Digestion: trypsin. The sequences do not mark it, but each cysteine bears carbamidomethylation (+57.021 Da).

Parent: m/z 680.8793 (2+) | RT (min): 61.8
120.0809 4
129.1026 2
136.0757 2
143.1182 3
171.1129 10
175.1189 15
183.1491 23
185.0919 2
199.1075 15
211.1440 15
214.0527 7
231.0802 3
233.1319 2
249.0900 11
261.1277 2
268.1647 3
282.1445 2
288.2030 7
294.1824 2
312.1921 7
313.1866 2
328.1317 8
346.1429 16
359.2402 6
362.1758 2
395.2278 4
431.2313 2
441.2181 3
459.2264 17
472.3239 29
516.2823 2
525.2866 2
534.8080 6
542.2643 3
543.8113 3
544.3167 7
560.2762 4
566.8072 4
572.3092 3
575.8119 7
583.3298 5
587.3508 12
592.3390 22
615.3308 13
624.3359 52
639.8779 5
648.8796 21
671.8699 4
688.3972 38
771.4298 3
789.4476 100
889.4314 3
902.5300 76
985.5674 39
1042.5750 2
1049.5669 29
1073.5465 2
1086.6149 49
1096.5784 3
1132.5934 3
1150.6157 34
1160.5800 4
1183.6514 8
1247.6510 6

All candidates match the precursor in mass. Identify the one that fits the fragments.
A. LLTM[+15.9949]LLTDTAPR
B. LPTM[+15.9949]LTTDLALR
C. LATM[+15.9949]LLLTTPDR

Option B.

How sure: almost certain
Peak annotations:
789.45	y7
902.53	y8
624.34	y11 2+
1086.61	y10-CH4SO
985.57	y9-CH4SO
688.40	y6
1150.62	y10
472.32	y4
1049.57	y9
183.15	a2
592.34	y11-CH4SO 2+
648.88	precursor-CH4SO 2+
459.23	b4
346.14	PTM[+15.9949] internal
211.14	b2
199.11	PT internal
175.12	y1
615.33	y11-H2O 2+
587.35	y5
249.09	TM[+15.9949] internal
171.11	PT-CO internal
328.13	PTM[+15.9949]-H2O internal
288.20	y2
544.32	a5
575.81	y10 2+
312.19	b3
359.24	y3
560.28	PTM[+15.9949]LT internal
395.23	y7 2+
566.81	y10-H2O 2+
671.87	precursor-H2O 2+
231.08	TM[+15.9949]-H2O internal
1132.59	y10-H2O
889.43	b8
441.22	b4-H2O
572.31	b5
543.81	y10-CH4SO 2+
771.43	y7-H2O
362.18	TM[+15.9949]L internal
431.23	a4
261.13	M[+15.9949]L internal
233.13	M[+15.9949]L-CO internal
1073.55	b10
516.28	y9-H2O 2+
525.29	y9 2+
294.18	b3-H2O